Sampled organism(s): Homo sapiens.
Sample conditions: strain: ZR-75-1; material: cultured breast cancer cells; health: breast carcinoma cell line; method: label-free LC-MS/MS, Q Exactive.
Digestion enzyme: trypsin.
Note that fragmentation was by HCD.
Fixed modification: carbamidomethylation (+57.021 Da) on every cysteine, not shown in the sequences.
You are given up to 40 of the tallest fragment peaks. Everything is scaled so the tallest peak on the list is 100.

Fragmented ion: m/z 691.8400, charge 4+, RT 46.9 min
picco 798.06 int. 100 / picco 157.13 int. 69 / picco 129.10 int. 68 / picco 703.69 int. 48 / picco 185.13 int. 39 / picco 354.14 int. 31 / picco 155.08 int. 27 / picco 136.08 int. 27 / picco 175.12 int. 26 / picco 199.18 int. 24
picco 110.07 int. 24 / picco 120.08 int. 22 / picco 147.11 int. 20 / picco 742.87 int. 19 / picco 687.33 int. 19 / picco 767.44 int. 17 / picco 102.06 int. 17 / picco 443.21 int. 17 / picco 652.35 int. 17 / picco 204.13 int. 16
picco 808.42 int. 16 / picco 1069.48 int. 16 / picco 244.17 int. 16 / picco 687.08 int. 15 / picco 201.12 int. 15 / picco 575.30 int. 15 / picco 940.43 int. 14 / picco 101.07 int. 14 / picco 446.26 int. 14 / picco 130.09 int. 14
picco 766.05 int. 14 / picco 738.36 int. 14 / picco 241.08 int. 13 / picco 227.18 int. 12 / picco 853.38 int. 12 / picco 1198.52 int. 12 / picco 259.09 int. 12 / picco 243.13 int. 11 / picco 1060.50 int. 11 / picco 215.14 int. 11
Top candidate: QAGDPGEPREELPSAVRAEEGQSTPR via the M+1 peak
Estimated confidence: toss-up, 60%
Other candidates: none
Neutral mass: 2763.331 Da (M+1 peak)
Fragment annotation: 101.07 = a1; 102.06 = immonium E; 175.12 = y1; 354.14 = b4-H2O; 443.21 = y8-H2O++; 687.08 = precursor-H2O++++; 687.33 = precursor-NH3++++; 703.69 = y19+++; 742.87 = y14++; 798.06 = y22+++